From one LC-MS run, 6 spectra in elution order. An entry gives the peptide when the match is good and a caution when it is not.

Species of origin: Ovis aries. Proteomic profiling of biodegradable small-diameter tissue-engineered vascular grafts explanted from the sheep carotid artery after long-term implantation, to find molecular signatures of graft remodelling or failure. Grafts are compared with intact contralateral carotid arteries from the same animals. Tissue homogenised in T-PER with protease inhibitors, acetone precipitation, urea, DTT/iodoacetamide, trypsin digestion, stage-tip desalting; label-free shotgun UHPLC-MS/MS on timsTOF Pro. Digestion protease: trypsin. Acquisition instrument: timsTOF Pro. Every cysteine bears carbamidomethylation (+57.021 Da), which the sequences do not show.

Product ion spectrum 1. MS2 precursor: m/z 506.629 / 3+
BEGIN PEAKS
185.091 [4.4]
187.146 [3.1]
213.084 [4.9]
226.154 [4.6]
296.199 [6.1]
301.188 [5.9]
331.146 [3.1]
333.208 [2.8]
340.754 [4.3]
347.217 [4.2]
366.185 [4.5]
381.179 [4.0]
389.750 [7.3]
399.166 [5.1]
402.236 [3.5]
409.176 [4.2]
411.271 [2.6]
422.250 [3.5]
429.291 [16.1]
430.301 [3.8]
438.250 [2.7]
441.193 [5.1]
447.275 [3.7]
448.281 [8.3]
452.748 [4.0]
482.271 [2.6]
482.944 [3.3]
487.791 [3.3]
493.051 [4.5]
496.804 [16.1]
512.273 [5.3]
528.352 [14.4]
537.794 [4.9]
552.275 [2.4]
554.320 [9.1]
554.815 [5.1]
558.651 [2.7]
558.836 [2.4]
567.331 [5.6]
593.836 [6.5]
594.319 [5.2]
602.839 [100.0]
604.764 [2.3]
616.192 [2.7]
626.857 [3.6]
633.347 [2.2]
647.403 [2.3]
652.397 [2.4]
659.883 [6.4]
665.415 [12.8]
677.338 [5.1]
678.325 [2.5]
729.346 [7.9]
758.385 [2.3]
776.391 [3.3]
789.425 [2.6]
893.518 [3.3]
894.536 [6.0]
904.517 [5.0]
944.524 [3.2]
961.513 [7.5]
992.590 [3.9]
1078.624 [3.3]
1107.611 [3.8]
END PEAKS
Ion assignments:
| m/z | ion |
|---|---|
| 301.188 | y3 +GPK |
| 528.352 | y5 +VK |
| 665.415 | y6 +H |
| 333.208 | y6^2+ |
| 389.750 | y7^2+ +L |
| 893.518 | y8 +D |
| 992.590 | y9 +V |
| 496.804 | y9^2+ |
| 1107.611 | y10 +D |
| 554.320 | y10^2+ |
| 602.839 | y11^2+ +P |
| 226.154 | y2-H2O |
| 411.271 | y4-H2O |
| 438.250 | y8-H2O^2+ |
| 487.791 | y9-H2O^2+ |
| 593.836 | y11-H2O^2+ |
| 594.319 | y11-NH3^2+ |
| 296.199 | b3-H2O |
| 422.250 | internal-HVKG |
Possible peptides:
1. LSIPDVDLHVKGPK, probability 99%
Bonds covered: 8 of 13
Stretches of unproven order: L1-I3, V10-K11, G12-K14

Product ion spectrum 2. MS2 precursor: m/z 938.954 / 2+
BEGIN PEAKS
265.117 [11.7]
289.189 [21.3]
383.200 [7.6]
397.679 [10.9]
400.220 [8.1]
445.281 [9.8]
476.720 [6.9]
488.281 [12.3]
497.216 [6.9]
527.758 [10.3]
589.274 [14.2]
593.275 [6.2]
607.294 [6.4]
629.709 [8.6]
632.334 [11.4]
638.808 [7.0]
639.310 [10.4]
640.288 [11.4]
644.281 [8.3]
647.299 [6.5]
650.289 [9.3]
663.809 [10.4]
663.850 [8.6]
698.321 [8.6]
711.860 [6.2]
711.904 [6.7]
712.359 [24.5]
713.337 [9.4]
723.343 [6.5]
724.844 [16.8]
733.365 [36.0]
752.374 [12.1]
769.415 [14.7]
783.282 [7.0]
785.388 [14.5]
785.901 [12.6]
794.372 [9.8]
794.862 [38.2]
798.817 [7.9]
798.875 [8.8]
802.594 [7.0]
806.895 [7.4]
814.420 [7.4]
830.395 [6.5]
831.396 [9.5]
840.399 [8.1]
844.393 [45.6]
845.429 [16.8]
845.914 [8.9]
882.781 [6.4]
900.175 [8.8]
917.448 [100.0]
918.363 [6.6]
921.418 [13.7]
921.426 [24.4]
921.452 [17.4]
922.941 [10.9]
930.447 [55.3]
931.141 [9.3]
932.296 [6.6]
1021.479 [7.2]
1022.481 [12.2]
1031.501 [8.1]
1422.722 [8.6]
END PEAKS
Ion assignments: -
Possible peptides: none found

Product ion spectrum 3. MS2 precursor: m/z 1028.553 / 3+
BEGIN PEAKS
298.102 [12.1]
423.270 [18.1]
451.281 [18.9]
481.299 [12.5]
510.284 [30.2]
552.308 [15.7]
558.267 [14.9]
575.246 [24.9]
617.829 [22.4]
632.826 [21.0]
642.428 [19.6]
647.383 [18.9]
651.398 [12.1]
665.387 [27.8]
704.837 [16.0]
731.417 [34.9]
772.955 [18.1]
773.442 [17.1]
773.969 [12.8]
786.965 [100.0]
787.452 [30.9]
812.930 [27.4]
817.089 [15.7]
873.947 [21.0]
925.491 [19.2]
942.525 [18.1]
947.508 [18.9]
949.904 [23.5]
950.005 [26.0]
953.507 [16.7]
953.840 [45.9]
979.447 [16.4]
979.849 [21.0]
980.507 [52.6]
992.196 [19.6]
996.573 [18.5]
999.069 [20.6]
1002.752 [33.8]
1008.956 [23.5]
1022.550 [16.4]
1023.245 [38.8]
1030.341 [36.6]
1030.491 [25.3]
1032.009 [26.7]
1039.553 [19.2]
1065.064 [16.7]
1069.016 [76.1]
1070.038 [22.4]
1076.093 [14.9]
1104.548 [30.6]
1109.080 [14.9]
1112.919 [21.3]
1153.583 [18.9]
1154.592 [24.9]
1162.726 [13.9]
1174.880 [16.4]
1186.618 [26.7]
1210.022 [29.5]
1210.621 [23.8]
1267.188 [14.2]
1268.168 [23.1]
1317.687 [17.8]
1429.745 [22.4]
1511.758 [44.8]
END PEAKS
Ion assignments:
| m/z | ion |
|---|---|
| 1511.758 | y14 |
| 812.930 | y15^2+ +L |
| 1153.583 | y21^2+ |
| 552.308 | b5 |
| 665.387 | b6 +L |
| 1162.726 | b11 |
| 786.965 | b14^2+ +CHL |
| 950.005 | b17^2+ +PND |
| 647.383 | b6-H2O |
| 1065.064 | b19-H2O^2+ |
| 1267.188 | b23-H2O^2+ |
| 1022.550 | parent-H2O^3+ |
| 575.246 | internal-PNDFT |
Possible peptides:
1. LLSHTLLVTLACHLPNDFTPAVHASLDK, probability 90%
Bonds covered: 7 of 27
Stretches of unproven order: L1-T5, V8-A11, C12-H13, P15-D17, F18-K28

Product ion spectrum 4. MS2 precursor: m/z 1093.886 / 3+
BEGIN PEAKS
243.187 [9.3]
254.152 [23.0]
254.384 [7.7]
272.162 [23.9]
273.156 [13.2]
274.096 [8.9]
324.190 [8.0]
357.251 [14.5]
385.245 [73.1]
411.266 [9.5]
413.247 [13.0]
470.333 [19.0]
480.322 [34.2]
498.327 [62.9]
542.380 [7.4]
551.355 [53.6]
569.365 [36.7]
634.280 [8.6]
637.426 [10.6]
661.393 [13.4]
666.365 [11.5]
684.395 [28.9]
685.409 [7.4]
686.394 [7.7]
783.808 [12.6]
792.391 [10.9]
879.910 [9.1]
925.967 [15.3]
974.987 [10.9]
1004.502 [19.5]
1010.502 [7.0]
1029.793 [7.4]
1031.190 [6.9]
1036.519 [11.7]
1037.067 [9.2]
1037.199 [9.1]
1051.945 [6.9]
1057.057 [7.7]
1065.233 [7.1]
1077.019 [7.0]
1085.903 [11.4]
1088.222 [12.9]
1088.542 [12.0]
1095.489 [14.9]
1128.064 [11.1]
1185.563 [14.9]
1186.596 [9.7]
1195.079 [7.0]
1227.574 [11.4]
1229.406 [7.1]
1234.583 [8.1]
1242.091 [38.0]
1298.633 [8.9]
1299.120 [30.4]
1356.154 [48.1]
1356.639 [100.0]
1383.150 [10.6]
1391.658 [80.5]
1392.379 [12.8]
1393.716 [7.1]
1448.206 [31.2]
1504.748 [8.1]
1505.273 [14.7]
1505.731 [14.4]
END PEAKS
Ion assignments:
| m/z | ion |
|---|---|
| 792.391 | y7 |
| 974.987 | y16^2+ |
| 1010.502 | y17^2+ +A |
| 1242.091 | y21^2+ |
| 1298.633 | y22^2+ +I |
| 1356.154 | y23^2+ +D |
| 1391.658 | y24^2+ +A |
| 1448.206 | y25^2+ +L |
| 1504.748 | y26^2+ +L |
| 1036.519 | y27^3+ +V |
| 272.162 | b3 +ATV |
| 385.245 | b4 +L |
| 498.327 | b5 +L |
| 569.365 | b6 +A |
| 684.395 | b7 +D |
| 1383.150 | y24-NH3^2+ |
| 254.152 | b3-H2O |
| 480.322 | b5-H2O |
| 551.355 | b6-H2O |
| 357.251 | a4 |
| 470.333 | a5 |
| 1088.222 | parent-NH3^3+ |
Possible peptides:
1. ATVLLADINDFSAVNDVYKQYFQSSFPAR, probability 90%
Bonds covered: 10 of 28
Stretches of unproven order: A1-T2, N9-S12, V14-F22, Q23-R29

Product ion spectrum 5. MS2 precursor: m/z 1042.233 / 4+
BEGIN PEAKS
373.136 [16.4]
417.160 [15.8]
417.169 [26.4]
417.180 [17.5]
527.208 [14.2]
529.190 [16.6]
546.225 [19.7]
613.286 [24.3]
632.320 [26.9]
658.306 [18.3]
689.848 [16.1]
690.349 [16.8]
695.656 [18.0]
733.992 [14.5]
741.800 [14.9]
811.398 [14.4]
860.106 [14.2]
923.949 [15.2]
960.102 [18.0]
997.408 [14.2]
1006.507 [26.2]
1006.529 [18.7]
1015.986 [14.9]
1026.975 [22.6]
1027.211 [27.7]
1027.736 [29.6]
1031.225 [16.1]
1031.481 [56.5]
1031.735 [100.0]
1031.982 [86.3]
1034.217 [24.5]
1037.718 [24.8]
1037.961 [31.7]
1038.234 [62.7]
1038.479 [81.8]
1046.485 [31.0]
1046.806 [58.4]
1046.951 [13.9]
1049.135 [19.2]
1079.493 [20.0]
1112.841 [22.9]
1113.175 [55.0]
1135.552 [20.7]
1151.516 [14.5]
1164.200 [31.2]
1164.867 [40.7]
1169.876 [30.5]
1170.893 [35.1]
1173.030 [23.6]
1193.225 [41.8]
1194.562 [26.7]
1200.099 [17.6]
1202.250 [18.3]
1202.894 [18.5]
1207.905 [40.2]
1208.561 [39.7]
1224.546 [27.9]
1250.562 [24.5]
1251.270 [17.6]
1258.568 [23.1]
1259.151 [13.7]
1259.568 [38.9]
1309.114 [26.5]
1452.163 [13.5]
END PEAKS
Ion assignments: -
Possible peptides: unassigned

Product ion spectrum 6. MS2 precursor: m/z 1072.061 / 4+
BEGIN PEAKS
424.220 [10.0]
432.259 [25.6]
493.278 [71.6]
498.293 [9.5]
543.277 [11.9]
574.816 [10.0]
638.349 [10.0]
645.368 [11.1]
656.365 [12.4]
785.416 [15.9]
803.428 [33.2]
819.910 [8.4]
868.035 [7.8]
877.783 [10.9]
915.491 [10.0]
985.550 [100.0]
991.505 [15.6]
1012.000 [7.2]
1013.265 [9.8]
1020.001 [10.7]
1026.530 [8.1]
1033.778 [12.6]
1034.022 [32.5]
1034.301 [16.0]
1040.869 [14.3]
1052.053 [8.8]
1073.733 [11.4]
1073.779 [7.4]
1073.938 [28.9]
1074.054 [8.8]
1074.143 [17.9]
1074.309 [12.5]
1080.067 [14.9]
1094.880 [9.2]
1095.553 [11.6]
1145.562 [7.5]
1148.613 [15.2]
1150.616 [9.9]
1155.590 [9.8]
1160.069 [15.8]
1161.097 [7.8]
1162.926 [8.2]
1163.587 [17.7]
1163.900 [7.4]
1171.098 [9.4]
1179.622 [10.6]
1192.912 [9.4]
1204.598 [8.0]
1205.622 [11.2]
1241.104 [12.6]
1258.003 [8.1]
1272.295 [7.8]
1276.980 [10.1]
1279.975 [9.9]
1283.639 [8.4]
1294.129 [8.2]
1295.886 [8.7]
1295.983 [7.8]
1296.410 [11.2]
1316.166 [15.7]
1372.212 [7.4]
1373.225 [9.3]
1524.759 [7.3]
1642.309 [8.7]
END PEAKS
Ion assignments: -
Possible peptides: unknown